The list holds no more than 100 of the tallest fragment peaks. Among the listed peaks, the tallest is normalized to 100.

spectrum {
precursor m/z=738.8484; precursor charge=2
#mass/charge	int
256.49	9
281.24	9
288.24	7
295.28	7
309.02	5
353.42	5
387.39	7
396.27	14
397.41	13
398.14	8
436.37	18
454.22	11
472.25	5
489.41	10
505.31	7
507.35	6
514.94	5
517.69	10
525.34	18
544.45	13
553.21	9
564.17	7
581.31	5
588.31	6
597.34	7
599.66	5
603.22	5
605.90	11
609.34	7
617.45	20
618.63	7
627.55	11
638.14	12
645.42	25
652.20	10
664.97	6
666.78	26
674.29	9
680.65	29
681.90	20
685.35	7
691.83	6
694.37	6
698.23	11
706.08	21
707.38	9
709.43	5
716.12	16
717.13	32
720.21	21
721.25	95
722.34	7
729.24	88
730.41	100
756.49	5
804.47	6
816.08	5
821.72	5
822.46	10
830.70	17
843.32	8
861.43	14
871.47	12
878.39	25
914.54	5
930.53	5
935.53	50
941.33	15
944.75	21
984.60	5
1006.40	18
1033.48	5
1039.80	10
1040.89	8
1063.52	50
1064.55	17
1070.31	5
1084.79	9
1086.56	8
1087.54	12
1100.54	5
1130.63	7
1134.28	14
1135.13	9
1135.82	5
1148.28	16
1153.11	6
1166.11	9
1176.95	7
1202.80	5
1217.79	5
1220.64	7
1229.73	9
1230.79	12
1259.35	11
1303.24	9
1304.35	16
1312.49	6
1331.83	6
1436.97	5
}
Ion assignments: [(288.24, "y2"), (387.39, "y3"), (396.27, "b6-H2O"), (454.22, "b7-NH3"), (525.34, "b8-NH3"), (581.31, "b9-H2O"), (617.45, "y5"), (618.63, "y5+i"), (638.14, "b10-H2O"), (681.90, "y15(2+)"), (685.35, "a11"), (804.47, "y7-NH3"), (843.32, "b12-NH3"), (861.43, "y8-NH3"), (878.39, "y8"), (935.53, "y9"), (1006.40, "y10"), (1063.52, "y11"), (1064.55, "y11+i")]
Candidates, best first:
  GGGGNAGAGGGFDDVLR, confident
Modified residues: none; Elemental formula: C60H93N21O23; Monoisotopic mass: 1475.6753 Da; Bond coverage: 8 of 16; From protein: SGTA homodimerisation domain-containing protein (M408DRAFT_325639, A0A0C3BRY9); Protein positions: 234-250; Protein's organism: Serendipita vermifera; Neutral mass: 1475.682 Da; Order not fixed by the main ion series: G3-A6, G10-F12, L16-R17

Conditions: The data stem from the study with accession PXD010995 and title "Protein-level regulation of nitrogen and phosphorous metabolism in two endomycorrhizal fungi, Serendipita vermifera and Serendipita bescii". Organism of origin: Serendipita vermifera MAFF 305830. Conditions of this sample: method: 2D LC-MS/MS, LTQ Orbitrap. Enzymatic digestion was performed using trypsin. MS2 resolution: low (0.5 m/z tolerance).